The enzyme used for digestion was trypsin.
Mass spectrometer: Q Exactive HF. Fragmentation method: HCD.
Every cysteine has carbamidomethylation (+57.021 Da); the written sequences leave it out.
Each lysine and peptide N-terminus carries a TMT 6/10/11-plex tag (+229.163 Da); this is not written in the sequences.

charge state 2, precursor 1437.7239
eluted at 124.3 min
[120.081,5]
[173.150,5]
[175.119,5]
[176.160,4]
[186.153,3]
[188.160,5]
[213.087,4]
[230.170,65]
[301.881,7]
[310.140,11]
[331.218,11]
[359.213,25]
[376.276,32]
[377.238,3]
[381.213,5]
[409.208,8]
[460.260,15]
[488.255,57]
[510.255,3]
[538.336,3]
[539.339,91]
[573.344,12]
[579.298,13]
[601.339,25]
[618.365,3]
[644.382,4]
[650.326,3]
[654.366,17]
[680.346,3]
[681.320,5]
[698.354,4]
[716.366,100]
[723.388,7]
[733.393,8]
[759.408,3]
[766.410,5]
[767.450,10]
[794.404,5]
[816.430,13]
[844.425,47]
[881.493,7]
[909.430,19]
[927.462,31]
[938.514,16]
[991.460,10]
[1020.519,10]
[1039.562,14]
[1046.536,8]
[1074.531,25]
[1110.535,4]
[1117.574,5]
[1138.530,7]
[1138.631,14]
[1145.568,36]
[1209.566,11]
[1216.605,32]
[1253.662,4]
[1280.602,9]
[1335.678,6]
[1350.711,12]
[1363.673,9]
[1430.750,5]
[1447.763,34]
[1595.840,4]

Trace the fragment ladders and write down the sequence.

A neutral mass of 2873.433 Da follows from the precursor at m/z 1437.7239 with charge 2+.

y ladder, read from the C-terminal end, beginning with water plus a proton (19.018):
y1 376.276: +357.258 = K(+229.16)
y2 539.339: +163.063 = Y
y3 654.366: +115.027 = D
y4 767.450: +113.084 = L/I
y5 881.493: +114.043 = N
y6 938.514: +57.021 = G
y7 1039.562: +101.048 = T
y8 1138.631: +99.069 = V
y9 1253.662: +115.031 = D
y10 1350.711: +97.049 = P
y11 1447.763: +97.052 = P
Subtract the last y ion from the whole peptide (MH+): 1426.68 = a gap (residues unknown)

b-ion series, N-terminus onward, starting at 1.007 (a proton):
b1 359.213: +358.206 = E with the terminal +229.16
b2 488.255: +129.042 = E
b3 601.339: +113.084 = L/I
b4 716.366: +115.027 = D
b5 844.425: +128.059 = Q
b6 991.460: +147.035 = M(+15.99)
b7 1138.530: +147.070 = F
b8 1209.566: +71.036 = A
b9 1280.602: +71.036 = A

The complement of y 1447.763 lies 147.08 from b 1280.602: F

The peptide matched here is EEIDQM(ox)FAAFPPDVTGNLDYK; its mass is calculated as 2873.420 Da. Note that the steps do not separate L from I.

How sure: 99%
Marked peaks: {"120.081": "Imm-F", "213.087": "PD internal", "230.170": "tag ion", "310.140": "PPD internal", "331.218": "a1", "359.213": "b1", "376.276": "y1", "409.208": "PPDV internal", "460.260": "a2", "488.255": "b2", "510.255": "PPDVT internal", "539.339": "y2", "573.344": "a3", "601.339": "b3", "654.366": "y3", "698.354": "b4-18", "716.366": "b4", "767.450": "y4", "816.430": "a5", "844.425": "b5", "881.493": "y5", "927.462": "b6-64", "938.514": "y6", "991.460": "b6", "1039.562": "y7", "1074.531": "b7-64", "1110.535": "a7", "1138.530": "b7", "1138.631": "y8", "1145.568": "b8-64", "1209.566": "b8", "1216.605": "b9-64", "1253.662": "y9", "1280.602": "b9", "1350.711": "y10", "1363.673": "b10-64", "1447.763": "y11"}